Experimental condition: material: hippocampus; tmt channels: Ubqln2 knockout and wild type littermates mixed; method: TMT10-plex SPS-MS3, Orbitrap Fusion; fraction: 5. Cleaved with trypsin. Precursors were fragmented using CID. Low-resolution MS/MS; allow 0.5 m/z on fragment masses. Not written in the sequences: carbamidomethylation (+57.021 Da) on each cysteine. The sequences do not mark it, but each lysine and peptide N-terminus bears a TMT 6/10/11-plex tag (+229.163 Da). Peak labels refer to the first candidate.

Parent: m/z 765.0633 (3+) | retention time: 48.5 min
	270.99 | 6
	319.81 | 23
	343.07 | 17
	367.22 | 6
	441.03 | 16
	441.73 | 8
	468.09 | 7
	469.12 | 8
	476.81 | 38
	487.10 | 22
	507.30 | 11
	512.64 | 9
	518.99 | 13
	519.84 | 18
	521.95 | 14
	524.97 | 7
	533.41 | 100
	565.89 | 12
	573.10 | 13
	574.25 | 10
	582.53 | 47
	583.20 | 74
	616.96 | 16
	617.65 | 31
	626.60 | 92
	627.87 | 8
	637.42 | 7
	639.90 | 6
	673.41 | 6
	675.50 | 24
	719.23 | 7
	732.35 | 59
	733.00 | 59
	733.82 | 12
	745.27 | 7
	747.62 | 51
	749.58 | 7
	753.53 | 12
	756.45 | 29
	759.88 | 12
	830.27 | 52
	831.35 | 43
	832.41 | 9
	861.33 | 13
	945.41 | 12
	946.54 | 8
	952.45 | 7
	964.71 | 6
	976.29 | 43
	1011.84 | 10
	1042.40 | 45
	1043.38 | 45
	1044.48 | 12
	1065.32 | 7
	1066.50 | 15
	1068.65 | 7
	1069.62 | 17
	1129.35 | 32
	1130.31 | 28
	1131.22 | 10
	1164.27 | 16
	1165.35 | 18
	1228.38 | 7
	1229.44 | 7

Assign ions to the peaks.
319.81 = b3++, 343.07 = y3, 367.22 = b1, 441.03 = b6++, 476.81 = b7++, 512.64 = y10-H2O++, 521.95 = y10++, 533.41 = b8++, 573.10 = y5, 583.20 = b9++, 626.60 = b10++, 732.35 = b12++, 830.27 = y8, 861.33 = b15++, 945.41 = y9, 946.54 = y9 M+1, 952.45 = b7, 976.29 = b17++, 1011.84 = b18++, 1042.40 = y10, 1065.32 = b8, 1129.35 = y11, 1130.31 = y11 M+1, 1228.38 = y12

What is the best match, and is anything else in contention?
HRDGGEALVSPDGTVTEAPR
Estimated confidence: confident
Alternative assignments: nothing close

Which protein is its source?
Adenosylhomocysteinase 3 (AHCYL2, Q96HN2, Homo sapiens), residues 98 to 117 (shared; other genes: 1).

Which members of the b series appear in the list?
b1, b3, b6, b7, b8, b9, b10, b12, b15, b17 and b18.

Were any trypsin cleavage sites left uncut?
1 left uncut: after R2.